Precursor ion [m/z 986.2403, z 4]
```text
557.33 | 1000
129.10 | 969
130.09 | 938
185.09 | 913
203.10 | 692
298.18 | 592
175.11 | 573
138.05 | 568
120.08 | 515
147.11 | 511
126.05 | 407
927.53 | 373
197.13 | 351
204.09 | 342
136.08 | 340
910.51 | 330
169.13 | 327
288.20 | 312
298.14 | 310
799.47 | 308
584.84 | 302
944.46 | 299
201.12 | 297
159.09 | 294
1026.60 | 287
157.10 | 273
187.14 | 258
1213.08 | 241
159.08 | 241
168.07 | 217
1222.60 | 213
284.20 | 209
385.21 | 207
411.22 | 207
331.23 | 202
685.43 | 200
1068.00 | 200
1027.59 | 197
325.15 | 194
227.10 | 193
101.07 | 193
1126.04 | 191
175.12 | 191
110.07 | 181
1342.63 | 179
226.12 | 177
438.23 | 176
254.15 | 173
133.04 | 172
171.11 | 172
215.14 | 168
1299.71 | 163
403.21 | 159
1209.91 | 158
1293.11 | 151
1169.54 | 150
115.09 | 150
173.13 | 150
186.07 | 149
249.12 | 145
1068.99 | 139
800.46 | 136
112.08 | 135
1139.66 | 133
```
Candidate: TTLSASGTGFGDKFKPVIGTWDC(cam)DTC(cam)LVQNKPEAIK
Reliability: probable
Modified residues: carbamidomethylation on C23 and carbamidomethylation on C26
Mass error: -0.5 ppm
From protein: Nuclear pore complex protein Nup153 (NUP153, P49790)
Species: Homo sapiens
Measured neutral mass: 3940.932 Da
What each peak is: 101.07 (Imm-Q), 120.08 (Imm-F), 129.10 (y1-H2O+), 130.09 (y1-NH3+), 133.04 (Imm-C(cam)), 147.11 (y1+), 159.08 (int. SA), 159.09 (Imm-W), 169.13 (int. PV-CO), 171.11 (int. IG), 173.13 (int. LS-CO), 175.11 (a2+), 185.09 (b2-H2O+), 187.14 (int. TL-CO), 197.13 (int. PV), 201.12 (int. LS), 203.10 (b2+), 215.14 (int. TL), 227.10 (int. PE), 298.14 (int. PEA), 298.18 (b3-H2O+), 331.23 (y3+), 385.21 (b4-H2O+), 403.21 (b4+), 411.22 (int. PEAI), 557.33 (y5+), 685.43 (y6+), 799.47 (y7+), 910.51 (y8-NH3+), 927.53 (y8+), 1026.60 (y9+), 1068.00 (y18++), 1222.60 (y21++), 1299.71 (y11+)

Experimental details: The sample was prepared from Homo sapiens. Experimental condition: material: peripheral blood mononuclear cells; treatment: untreated control; extract: nuclear proteins; method: Q Exactive LC-MS/MS. The digest was prepared with trypsin. Fragmentation type: HCD.